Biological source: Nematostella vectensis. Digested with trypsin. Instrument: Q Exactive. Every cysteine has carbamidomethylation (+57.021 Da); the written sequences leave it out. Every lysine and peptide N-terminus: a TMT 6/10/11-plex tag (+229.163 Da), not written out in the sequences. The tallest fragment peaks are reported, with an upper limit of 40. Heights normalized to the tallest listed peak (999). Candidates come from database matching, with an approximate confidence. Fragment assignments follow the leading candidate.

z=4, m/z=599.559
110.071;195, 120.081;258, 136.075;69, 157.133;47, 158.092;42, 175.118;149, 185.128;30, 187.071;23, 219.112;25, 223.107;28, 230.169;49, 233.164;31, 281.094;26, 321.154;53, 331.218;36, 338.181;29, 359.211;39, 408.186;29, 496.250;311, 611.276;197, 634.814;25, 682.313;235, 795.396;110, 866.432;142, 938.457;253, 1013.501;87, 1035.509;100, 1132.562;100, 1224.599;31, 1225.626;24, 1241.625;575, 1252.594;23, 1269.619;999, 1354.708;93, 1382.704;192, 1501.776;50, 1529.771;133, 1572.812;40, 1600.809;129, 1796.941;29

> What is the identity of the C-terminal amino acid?
R = arginine.

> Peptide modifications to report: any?
Modifications to report: none.

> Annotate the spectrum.
175.118 is y1; 338.181 is y2; 496.250 is y4; 611.276 is y5; 682.313 is y6; 795.396 is y7; 866.432 is y8; 1013.501 is y9; 359.211 is b1; 938.457 is b5; 1035.509 is b6; 1132.562 is b7; 1269.619 is b8; 1382.704 is b9; 1529.771 is b10; 1600.809 is b11; 158.092 is y1-NH3; 321.154 is y2-NH3; 408.186 is y3-NH3; 1252.594 is b8-NH3; 331.218 is a1; 1241.625 is a8; 1354.708 is a9; 1501.776 is a10; 1572.812 is a11; 157.133 is AL-CO internal; 185.128 is AL internal; 187.071 is AD internal; 219.112 is FA internal; 110.071 is imm(H); 120.081 is imm(F); 136.075 is imm(Y); 230.169 is intact tag

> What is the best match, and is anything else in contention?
{"EMYERPPHIFALADASYR": 0.99}

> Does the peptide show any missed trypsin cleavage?
The peptide contains none.